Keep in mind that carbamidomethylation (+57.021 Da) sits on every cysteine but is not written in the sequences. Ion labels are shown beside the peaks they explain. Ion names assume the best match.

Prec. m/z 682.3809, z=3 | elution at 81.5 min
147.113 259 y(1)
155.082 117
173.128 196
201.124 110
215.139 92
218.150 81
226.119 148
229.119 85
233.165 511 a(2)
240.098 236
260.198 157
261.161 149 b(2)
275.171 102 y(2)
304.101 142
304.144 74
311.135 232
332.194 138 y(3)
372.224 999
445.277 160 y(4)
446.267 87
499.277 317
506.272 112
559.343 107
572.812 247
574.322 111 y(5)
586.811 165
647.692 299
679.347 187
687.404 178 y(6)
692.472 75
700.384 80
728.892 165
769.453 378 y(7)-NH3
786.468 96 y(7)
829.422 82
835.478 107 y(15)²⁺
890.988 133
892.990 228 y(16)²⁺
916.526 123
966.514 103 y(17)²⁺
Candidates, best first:
* IFDTSLTRDPLVIELGQK, probability 0.99
PTMs: none
Calculated mass: 2044.1205 Da
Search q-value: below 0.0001
Protein: Peptidyl-prolyl cis-trans isomerase FKBP11 (FKBP11, Q2YDL5)
Order taken from the database: T4-L11

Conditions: Sample species: Bos taurus. The proteins were cleaved with trypsin. The instrument in this experiment was Q Exactive HF; ions were fragmented by HCD.